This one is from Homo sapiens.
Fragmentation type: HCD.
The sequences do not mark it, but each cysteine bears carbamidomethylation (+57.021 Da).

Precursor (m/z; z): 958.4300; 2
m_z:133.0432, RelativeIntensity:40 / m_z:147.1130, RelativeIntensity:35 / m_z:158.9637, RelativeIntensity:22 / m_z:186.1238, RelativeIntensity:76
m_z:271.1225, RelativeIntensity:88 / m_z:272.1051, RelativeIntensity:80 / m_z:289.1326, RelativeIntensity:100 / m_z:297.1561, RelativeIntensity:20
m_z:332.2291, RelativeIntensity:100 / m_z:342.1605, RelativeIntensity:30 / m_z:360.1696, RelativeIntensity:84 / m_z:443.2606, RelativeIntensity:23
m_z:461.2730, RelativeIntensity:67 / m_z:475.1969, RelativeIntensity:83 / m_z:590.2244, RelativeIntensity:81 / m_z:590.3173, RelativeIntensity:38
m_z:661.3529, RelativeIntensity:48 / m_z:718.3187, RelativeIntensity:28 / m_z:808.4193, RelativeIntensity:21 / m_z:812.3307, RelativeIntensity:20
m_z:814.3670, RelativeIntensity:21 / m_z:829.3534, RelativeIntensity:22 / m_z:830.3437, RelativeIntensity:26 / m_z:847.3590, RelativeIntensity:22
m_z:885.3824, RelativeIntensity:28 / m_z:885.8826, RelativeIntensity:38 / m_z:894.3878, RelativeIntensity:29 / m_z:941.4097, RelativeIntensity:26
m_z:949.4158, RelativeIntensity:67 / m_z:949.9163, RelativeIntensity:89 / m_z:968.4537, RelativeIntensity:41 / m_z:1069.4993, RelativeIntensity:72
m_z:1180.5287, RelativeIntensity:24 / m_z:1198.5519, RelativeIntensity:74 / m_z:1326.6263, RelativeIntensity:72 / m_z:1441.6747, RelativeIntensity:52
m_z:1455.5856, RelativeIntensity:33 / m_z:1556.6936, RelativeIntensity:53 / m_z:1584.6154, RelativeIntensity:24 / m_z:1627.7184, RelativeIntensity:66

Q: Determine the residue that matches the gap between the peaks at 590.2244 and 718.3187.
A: Peak-to-peak difference 128.0943; matches lysine (K), residue mass 128.0950.

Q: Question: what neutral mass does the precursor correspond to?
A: Multiplying (m/z − 1.00728) by 2 gives a neutral mass of 1914.845 Da.

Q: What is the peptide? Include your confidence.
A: CKADDKETCFAEEGKK
Posterior probability: 99%

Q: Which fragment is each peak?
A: 133.0432: a1; 147.1130: y1; 186.1238: GK internal; 271.1225: b2-H2O; 272.1051: b2-NH3; 289.1326: b2; 332.2291: y3; 342.1605: b3-H2O; 360.1696: b3; 443.2606: y4-H2O; 461.2730: y4; 475.1969: b4; 590.2244: b5; 590.3173: y5; 661.3529: y6; 718.3187: b6; 808.4193: y7; 812.3307: b14-H2O^2; 814.3670: y14^2; 829.3534: b7-H2O; 830.3437: b7-NH3; 847.3590: b7; 885.3824: b15^2; 885.8826: b15^2 isotope; 949.4158: parent-H2O^2; 949.9163: parent-NH3^2; 968.4537: y8; 1069.4993: y9; 1180.5287: y10-H2O; 1198.5519: y10; 1326.6263: y11; 1441.6747: y12; 1455.5856: b12; 1556.6936: y13; 1584.6154: b13; 1627.7184: y14

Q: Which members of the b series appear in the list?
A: b2, b3, b4, b5, b6, b7, b12, b13 and b15.

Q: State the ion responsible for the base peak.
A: m/z 332.2291, ion y3, the last 3 residues (GKK), charge 1+.

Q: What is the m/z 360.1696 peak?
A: That peak, m/z 360.1696, is b3: the first 3 residues (CKA), charge 1+.

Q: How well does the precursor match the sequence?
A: Calculated m/z 958.4299 implies an error of +0.1 ppm.